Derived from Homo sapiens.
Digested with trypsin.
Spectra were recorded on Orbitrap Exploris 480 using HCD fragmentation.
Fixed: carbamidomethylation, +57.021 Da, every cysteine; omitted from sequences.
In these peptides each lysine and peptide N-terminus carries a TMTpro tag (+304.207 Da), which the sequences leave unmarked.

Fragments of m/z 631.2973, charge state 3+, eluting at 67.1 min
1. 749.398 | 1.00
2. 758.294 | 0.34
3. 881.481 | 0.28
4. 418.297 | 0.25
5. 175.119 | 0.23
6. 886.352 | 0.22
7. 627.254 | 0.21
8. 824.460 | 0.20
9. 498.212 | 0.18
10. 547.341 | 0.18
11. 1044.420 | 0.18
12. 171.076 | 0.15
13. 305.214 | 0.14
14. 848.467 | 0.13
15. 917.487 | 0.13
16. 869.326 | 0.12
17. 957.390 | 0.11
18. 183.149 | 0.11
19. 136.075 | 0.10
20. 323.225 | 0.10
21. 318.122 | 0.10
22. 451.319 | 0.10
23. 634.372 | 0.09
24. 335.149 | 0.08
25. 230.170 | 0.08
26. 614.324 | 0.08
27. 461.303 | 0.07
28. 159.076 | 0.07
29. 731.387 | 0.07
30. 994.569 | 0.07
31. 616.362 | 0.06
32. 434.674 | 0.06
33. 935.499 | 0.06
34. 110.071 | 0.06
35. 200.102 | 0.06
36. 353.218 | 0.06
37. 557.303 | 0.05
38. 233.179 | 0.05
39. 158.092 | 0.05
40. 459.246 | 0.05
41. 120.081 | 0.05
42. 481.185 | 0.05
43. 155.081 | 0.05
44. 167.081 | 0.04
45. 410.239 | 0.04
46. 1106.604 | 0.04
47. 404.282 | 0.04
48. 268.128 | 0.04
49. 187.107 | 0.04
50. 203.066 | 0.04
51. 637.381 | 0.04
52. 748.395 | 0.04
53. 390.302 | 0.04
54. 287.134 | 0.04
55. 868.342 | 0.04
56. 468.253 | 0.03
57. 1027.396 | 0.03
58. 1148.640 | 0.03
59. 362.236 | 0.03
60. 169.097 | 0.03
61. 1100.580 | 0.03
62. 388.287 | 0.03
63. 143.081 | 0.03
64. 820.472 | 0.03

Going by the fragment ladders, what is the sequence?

Precursor m/z = 631.2973, charge = 3+, neutral mass = 1890.870 Da.

y ions: C-terminus first, starting mass water plus a proton (19.018):
y1 175.119: +156.101 = R
y2 335.149: +160.030 = C(+57.02)
y3 498.212: +163.063 = Y
y4 627.254: +129.042 = E
y5 758.294: +131.040 = M
y6 886.352: +128.058 = Q
y7 957.390: +71.038 = A
y8 1044.420: +87.030 = S
Gap between the last y ion and the whole peptide (MH+): 847.46 = an unread stretch

b series from the N-terminal end, starting value H+ (1.007):
b1 418.297: +417.290 = L/I with the terminal +304.21
b2 547.341: +129.044 = E
b3 634.372: +87.031 = S
b4 749.398: +115.026 = D
b5 848.467: +99.069 = V
b6 935.499: +87.032 = S

The spectrum matches LESDVSAQMEYCR, whose calculated mass is 1890.878 Da. The mass differences alone cannot distinguish L from I.

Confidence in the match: 99%
Fragment annotation: y1 175.119; y2 335.149; y3 498.212; y4 627.254; y5 758.294; y6 886.352; y7 957.390; y8 1044.420; b1 418.297; b2 547.341; b3 634.372; b4 749.398; b5 848.467; b6 935.499; y1-NH3 158.092; y2-NH3 318.122; y3-NH3 481.185; y6-H2O 868.342; y6-NH3 869.326; y6-H2O++ 434.674; y8-NH3 1027.396; b3-H2O 616.362; b4-H2O 731.387; b6-H2O 917.487; a1 390.302; a5 820.472; internal-SA 159.076; internal-VS-H2O 169.097; internal-VS 187.107; internal-AQ 200.102; internal-SD 203.066; internal-SAQ 287.134; immonium Y 136.075; intact tag 305.214